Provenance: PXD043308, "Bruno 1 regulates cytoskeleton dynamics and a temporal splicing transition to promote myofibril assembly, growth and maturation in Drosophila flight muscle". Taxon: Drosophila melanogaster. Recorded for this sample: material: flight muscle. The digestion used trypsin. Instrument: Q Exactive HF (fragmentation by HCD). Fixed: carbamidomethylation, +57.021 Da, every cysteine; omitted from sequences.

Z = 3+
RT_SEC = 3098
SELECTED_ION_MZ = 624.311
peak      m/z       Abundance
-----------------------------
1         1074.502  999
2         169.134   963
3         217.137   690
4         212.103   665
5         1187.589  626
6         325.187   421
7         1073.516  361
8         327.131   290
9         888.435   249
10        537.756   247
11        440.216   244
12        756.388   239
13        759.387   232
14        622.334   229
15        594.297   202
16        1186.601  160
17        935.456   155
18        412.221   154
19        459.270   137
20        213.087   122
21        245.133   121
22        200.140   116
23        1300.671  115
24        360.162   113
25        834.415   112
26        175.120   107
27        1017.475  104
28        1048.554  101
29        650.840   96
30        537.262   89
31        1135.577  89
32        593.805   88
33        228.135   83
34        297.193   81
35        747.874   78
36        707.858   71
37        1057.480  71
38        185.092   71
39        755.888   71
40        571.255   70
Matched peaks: [(1074.502, "y9"), (217.137, "a2"), (212.103, "int. PN"), (1187.589, "y10"), (325.187, "int. PNI"), (327.131, "int. DPN"), (888.435, "y7"), (537.756, "y9++"), (440.216, "int. DPNI"), (756.388, "y13++"), (759.387, "y6"), (622.334, "y5"), (594.297, "y10++"), (459.270, "y4"), (213.087, "int. DP"), (245.133, "b2"), (200.140, "int. NI-CO"), (1300.671, "y11"), (360.162, "b3"), (175.120, "y1"), (1017.475, "y8"), (650.840, "y11++"), (228.135, "int. NI"), (747.874, "y13-NH3++"), (707.858, "y12++"), (1057.480, "y9-NH3"), (185.092, "int. DP-CO"), (571.255, "b5")]
Leading candidate: IMDPNIIGQ[+0.9840]EHYNVAR
Match confidence: 98%
PTMs: deamidation on Q9
Calculated mass: 1869.9043 Da
Explained intensity: 74%
Cleavages seen: 12 of 15
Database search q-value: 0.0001